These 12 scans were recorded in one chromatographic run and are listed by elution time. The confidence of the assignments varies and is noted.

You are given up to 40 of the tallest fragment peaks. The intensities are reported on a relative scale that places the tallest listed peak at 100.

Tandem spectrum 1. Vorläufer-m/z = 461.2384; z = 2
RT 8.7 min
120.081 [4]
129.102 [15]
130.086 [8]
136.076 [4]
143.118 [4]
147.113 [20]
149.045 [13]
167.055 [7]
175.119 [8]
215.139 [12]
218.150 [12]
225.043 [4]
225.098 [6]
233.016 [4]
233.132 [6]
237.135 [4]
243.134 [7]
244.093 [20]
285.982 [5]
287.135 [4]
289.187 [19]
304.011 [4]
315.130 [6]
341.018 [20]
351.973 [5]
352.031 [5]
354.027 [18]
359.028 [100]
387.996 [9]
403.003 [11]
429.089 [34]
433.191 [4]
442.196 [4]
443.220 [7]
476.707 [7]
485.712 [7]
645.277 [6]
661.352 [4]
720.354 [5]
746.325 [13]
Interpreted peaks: 147.113 is y1 +K, 661.352 is y6, 129.102 is y1-H2O, 130.086 is y1-NH3, 233.132 is a2
Assignment: M(+15.99)LVQTEGK
ID confidence: possible
Not ruled out: VSM(+15.99)EVAAAK [unlikely]
Measured neutral mass: 920.462 Da

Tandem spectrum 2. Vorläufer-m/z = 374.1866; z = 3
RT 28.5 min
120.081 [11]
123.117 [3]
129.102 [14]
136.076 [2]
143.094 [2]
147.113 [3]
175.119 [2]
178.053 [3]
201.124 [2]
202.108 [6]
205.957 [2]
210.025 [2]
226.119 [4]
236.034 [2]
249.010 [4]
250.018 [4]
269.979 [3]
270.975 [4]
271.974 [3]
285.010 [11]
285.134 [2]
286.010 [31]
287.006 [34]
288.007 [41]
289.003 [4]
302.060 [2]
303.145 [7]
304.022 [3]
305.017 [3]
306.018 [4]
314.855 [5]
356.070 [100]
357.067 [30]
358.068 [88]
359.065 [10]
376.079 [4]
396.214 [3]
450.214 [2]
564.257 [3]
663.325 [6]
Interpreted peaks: 303.145 is y2 +HF, 450.214 is y3 +F, 564.257 is y4 +N, 663.325 is y5 +V, 396.214 is y6 2+ +K, 285.134 is y2-H2O, 120.081 is F immonium
Assignment: VDDKVNFHF
ID confidence: probable
Intensity explained: 7%; Protein match: Ubiquitin carboxyl-terminal hydrolase isozyme L1 (UCHL1, P09936); Measured neutral mass: 1119.538 Da; Peptide ends: one end was not made by the enzyme

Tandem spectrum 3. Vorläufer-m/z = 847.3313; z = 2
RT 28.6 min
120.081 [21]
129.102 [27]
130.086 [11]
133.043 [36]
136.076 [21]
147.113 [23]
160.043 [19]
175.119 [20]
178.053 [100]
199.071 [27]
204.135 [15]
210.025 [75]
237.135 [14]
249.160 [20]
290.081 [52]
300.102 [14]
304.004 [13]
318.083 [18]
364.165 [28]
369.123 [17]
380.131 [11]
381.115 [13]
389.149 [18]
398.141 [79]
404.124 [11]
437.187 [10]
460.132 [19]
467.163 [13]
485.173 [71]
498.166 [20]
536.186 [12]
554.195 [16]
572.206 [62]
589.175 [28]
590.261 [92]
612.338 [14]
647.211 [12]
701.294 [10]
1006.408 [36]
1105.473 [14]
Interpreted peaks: 147.113 is y1 +K, 204.135 is y2 +G, 364.165 is y3 +C(+57.02), 590.261 is y5 +PE, 1006.408 is y8 +C(+57.02)QQ, 1105.473 is y9 +V, 300.102 is b3 +C(+39.99)GV, 460.132 is b4 +C(+57.02), 589.175 is b5 +E, 129.102 is y1-H2O, 130.086 is y1-NH3, 701.294 is y6-NH3, 389.149 is int VC(+57.02)E, 133.043 is C(cam) immonium
Assignment: C(+39.99)GVC(+57.02)EVC(+57.02)QQPEC(+57.02)GK
ID confidence: likely
Measured neutral mass: 1692.648 Da

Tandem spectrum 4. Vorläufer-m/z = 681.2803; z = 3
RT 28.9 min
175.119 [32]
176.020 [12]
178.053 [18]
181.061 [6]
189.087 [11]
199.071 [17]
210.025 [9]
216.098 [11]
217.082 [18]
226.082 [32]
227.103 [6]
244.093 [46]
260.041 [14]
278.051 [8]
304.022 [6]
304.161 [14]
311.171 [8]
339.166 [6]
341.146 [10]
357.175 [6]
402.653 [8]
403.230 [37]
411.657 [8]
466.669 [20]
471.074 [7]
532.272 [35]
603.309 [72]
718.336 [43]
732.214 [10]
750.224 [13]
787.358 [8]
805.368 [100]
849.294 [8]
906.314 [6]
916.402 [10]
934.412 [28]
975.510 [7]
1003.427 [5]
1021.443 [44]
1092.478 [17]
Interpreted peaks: 175.119 is y1 +R, 304.161 is y2 +E, 403.230 is y3 +V, 532.272 is y4 +E, 603.309 is y5 +A, 718.336 is y6 +D, 805.368 is y7 +S, 934.412 is y8 +E, 1021.443 is y9 +S, 1092.478 is y10 +A, 244.093 is b2 +EN, 357.175 is b3 +L, 750.224 is b6 +PE(+52.91)N, 849.294 is b7 +V, 787.358 is y7-H2O, 916.402 is y8-H2O, 1003.427 is y9-H2O, 226.082 is b2-H2O, 339.166 is b3-H2O, 732.214 is b6-H2O, 216.098 is a2, 189.087 is int SE-CO, 199.071 is int SE-H2O, 217.082 is int SE
Assignment: ENLPENVTASESDAEVER plus an iron(III) ion in place of three protons (+52.911 Da), site not determined
ID confidence: probable
Protein match: NACHT, LRR and PYD domains-containing protein 2 (NLRP2, Q9NX02); Measured neutral mass: 2040.819 Da

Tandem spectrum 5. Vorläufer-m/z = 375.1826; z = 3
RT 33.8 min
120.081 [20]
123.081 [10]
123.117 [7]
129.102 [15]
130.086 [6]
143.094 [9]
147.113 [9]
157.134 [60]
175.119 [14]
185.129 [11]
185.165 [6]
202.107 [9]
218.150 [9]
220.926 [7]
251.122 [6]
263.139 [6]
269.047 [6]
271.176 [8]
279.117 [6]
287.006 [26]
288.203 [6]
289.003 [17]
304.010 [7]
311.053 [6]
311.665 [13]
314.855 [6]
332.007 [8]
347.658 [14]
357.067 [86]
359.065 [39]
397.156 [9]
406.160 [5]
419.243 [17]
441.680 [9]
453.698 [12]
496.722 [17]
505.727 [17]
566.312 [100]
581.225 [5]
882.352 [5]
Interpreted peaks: 147.113 is y1 +K, 218.150 is y2 +A, 505.727 is y9 2+, 129.102 is y1-H2O, 130.086 is y1-NH3, 397.156 is y7-NH3 2+, 453.698 is y8-NH3 2+, 496.722 is y9-H2O 2+
Assignment: LSLNIDPDAK and a calcium ion in place of two protons (+37.947 Da), position not fixed by the fragments
ID confidence: possible
Measured neutral mass: 1122.526 Da

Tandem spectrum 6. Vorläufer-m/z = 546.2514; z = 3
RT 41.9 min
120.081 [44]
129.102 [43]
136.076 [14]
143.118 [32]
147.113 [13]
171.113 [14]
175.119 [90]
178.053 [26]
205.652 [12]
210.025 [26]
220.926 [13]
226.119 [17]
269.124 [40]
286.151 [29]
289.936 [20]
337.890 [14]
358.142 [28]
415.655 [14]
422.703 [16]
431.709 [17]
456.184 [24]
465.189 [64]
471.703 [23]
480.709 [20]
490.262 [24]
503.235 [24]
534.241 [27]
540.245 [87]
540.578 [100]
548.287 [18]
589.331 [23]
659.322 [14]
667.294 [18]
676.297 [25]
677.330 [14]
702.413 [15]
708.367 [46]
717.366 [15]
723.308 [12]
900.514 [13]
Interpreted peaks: 175.119 is y1 +R, 548.287 is y4 +MLE, 677.330 is y5 +E, 415.655 is y6 2+ +D(+37.96), 465.189 is y7 2+ +V, 676.297 is y11 2+, 503.235 is y12 3+ +R, 286.151 is b2 +ER, 708.367 is b6, 480.709 is b8 2+ +VD(+37.96), 667.294 is b11 2+ +EML, 659.322 is y5-H2O, 456.184 is y7-H2O 2+, 269.124 is b2-NH3, 471.703 is b8-H2O 2+, 723.308 is b12-NH3 2+, 540.245 is precursor-H2O 3+, 540.578 is precursor-NH3 3+
Assignment: ERPPLDVDEMLER plus a potassium ion in place of a proton (+37.956 Da), site not determined
ID confidence: probable
Protein match: NACHT, LRR and PYD domains-containing protein 2 (NLRP2, Q9NX02); Measured neutral mass: 1635.732 Da

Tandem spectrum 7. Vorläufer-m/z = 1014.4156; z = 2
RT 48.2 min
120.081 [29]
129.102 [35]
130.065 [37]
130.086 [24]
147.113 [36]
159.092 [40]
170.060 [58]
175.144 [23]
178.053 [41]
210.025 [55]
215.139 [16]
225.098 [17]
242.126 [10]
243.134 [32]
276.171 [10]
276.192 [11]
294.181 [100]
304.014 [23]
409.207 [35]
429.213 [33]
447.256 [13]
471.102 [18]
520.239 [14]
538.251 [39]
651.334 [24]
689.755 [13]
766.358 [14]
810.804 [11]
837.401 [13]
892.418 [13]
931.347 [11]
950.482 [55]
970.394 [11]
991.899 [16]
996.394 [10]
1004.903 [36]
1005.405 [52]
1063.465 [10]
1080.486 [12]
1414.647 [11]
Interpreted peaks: 147.113 is y1 +K, 294.181 is y2 +F, 409.207 is y3 +D, 538.251 is y4 +E, 651.334 is y5 +I, 766.358 is y6 +D, 837.401 is y7 +A, 1080.486 is y9 +QD, 243.134 is b2 +IE, 429.213 is b3 +W, 129.102 is y1-H2O, 130.086 is y1-NH3, 276.171 is y2-H2O, 520.239 is y4-H2O, 1063.465 is y9-NH3, 215.139 is a2, 1005.405 is precursor-H2O 2+, 225.098 is int SH, 120.081 is F immonium, 159.092 is W immonium
Assignment: IEWLESHQDADIEDFK and an iron(III) ion in place of three protons (+52.911 Da), position not fixed by the fragments
ID confidence: probable
Protein match: Endoplasmic reticulum chaperone BiP (HSPA5, P11021); Measured neutral mass: 2026.817 Da

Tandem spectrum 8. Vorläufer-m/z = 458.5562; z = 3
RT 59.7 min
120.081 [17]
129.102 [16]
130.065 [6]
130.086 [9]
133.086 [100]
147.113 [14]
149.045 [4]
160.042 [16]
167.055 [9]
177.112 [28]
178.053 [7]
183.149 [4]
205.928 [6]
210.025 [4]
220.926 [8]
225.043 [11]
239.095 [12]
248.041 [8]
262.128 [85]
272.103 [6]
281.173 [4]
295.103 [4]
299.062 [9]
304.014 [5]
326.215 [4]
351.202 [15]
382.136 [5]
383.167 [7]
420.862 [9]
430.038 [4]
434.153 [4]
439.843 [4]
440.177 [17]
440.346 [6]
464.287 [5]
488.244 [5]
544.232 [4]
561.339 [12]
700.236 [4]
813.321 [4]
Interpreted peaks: 147.113 is y1 +K, 351.202 is y3 +GF, 464.287 is y4 +L, 561.339 is y5 +P, 281.173 is y5 2+, 420.862 is y10 3+, 434.153 is b3 +IC(+57.02)C(+57.02), 813.321 is b6 +LLE(+23.96), 129.102 is y1-H2O, 130.086 is y1-NH3, 120.081 is F immonium
Assignment: IC(+57.02)C(+57.02)LLEPLGFK with an aluminium ion in place of three protons (+23.958 Da); the site is not settled
ID confidence: probable
Protein match: Inactive protein-arginine deiminase type-6 (PADI6, Q6TGC4); Measured neutral mass: 1372.647 Da

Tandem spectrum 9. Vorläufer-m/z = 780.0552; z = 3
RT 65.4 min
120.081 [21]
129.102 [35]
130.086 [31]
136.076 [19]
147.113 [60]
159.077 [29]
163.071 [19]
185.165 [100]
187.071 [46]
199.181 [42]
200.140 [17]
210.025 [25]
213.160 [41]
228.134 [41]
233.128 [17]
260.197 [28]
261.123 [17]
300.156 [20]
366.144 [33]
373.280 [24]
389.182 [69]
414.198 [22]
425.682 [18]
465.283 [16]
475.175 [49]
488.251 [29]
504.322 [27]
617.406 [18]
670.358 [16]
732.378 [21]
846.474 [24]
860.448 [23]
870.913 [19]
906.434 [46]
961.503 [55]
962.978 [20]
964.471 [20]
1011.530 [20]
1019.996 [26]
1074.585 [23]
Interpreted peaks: 147.113 is y1 +K, 860.448 is y7, 1074.585 is y9 +TL, 870.913 is y14 2+, 906.434 is y15 2+ +A, 962.978 is y16 2+ +L, 1019.996 is y17 2+ +N, 187.071 is b2 +DA, 300.156 is b3 +L, 414.198 is b4 +N, 129.102 is y1-H2O, 130.086 is y1-NH3, 159.077 is a2
Assignment: DALNLAQMQEQTLQLEQQSK with a sodium ion in place of a proton (+21.982 Da); the site is not settled
ID confidence: possible
Measured neutral mass: 2337.144 Da

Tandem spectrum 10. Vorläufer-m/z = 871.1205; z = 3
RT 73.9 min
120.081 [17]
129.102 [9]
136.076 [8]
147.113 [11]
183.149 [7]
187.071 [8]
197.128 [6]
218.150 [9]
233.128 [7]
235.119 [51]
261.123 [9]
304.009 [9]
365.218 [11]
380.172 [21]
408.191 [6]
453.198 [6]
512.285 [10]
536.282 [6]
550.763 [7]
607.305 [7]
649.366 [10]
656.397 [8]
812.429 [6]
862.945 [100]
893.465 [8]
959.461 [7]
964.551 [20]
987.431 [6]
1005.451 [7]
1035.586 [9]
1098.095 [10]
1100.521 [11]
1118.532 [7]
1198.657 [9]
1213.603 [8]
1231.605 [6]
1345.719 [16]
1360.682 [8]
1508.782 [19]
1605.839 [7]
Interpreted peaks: 147.113 is y1 +K, 536.282 is b5, 649.366 is b6 +I, 812.429 is b7 +Y, 959.461 is b8 +M(+15.99), 129.102 is y1-H2O, 136.076 is Y immonium
Assignment: HGLEVIYM(+15.99)IELIDKYC(+57.02)VQ(+0.98)QLK via the M+2 peak
ID confidence: unlikely
Not ruled out: HGLEVIYM(+15.99)IELIDKYC(+57.02)VQQ(+0.98)LK via the M+2 peak [unlikely]; HGLEVIYM(+15.99)IELIDKYC(+57.02)VQQLK via the M+3 peak [unlikely]
Measured neutral mass: 2610.340 Da (M+2 peak)

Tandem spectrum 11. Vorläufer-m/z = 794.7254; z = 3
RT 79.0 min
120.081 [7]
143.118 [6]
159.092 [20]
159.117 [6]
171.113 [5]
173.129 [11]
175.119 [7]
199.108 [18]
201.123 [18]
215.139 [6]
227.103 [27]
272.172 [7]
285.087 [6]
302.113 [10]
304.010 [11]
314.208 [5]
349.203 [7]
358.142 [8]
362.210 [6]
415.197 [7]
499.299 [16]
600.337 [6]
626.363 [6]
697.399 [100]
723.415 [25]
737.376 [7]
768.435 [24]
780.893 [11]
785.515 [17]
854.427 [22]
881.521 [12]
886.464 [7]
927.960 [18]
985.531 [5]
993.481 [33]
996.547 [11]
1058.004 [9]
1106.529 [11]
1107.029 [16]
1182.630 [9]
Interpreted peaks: 175.119 is y1 +R, 272.172 is y2 +P, 626.363 is y6, 723.415 is y7 +P, 362.210 is y7 2+, 737.376 is y13 2+, 780.893 is y14 2+ +S, 854.427 is y15 2+ +F, 927.960 is y16 2+ +F, 993.481 is y17 2+ +M, 1058.004 is y18 2+ +E, 1106.529 is y19 2+ +P, 171.113 is b2 +VA, 143.118 is a2, 358.142 is int PEM, 120.081 is F immonium, 1107.029 is y19 2+ isotope
Assignment: VAPEMFFSPQVFEQPGPSIPR with a sodium ion in place of a proton (+21.982 Da) (unlocalised)
ID confidence: probable
Protein match: Actin-like protein 8 (ACTL8, Q9H568); Measured neutral mass: 2381.154 Da

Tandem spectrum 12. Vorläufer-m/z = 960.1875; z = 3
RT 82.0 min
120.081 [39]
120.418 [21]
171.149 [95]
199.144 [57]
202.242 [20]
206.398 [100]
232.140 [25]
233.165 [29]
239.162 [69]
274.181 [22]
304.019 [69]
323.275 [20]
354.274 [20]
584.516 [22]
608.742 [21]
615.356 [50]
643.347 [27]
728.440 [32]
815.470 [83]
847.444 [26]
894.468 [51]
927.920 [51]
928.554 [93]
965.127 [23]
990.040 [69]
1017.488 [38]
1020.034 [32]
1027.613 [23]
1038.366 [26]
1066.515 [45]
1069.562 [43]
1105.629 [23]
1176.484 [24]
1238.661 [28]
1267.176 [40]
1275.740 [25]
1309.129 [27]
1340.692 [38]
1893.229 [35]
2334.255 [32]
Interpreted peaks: 615.356 is y6, 728.440 is y7 +L, 815.470 is y8 +S, 928.554 is y9 +L, 1027.613 is y10 +V, 1275.740 is y12 +FT, 1238.661 is y23 2+, 1267.176 is y24 2+ +G, 1340.692 is y25 2+ +F, 199.144 is b2 +VV, 171.149 is a2, 120.081 is F immonium
Assignment: VVFGPELVSLGPEEQFTVLSLSAGRPK plus a sodium ion in place of a proton (+21.982 Da), site not determined
ID confidence: possible
Measured neutral mass: 2877.541 Da

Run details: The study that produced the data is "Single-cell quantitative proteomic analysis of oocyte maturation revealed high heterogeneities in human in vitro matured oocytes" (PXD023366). The sample analysed here came from Homo sapiens. Sample details: material: oocyte (single cell); time: metaphase II; treatment: in vitro maturation. Enzyme: trypsin. Mass spectrometer: Q Exactive HF. Fragmentation method: HCD.